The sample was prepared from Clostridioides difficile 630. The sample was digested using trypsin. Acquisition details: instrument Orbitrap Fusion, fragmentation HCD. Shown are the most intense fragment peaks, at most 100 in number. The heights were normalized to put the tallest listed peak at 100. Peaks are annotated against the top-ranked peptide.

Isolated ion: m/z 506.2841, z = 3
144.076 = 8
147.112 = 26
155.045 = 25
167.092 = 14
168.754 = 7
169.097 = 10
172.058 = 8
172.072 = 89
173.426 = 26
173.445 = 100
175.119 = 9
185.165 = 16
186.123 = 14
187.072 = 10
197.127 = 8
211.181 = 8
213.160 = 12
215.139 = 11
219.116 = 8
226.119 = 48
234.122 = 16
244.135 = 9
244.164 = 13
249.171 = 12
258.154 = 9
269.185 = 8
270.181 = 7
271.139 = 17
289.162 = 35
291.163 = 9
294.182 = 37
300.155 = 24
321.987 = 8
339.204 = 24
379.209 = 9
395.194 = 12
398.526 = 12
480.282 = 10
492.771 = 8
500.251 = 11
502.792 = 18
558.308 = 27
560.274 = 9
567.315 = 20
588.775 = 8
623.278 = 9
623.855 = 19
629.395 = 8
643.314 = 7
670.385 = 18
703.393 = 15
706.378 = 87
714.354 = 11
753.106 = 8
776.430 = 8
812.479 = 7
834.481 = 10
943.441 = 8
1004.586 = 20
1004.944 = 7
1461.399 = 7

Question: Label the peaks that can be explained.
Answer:
m/z 172.072: b2
m/z 706.378: y6
m/z 294.182: y2
m/z 558.308: y10-H2O(2+)
m/z 147.112: y1
m/z 155.045: b2-NH3
m/z 300.155: internal LEG
m/z 1004.586: y9
m/z 567.315: y10(2+)
m/z 623.855: y11(2+)
m/z 502.792: y9(2+)
m/z 271.139: b3
m/z 834.481: y7
m/z 480.282: y4
m/z 560.274: internal PESVF
m/z 197.127: y3(2+)
m/z 144.076: a2

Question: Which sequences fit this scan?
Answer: GNVLEGLKPESVFK (very high, 99%)

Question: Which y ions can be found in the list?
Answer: y1, y2, y3, y4, y6, y7, y9, y10 and y11.

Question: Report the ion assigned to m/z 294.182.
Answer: m/z 294.182 is assigned as y2, that is, the last 2 residues (FK), charge 1+.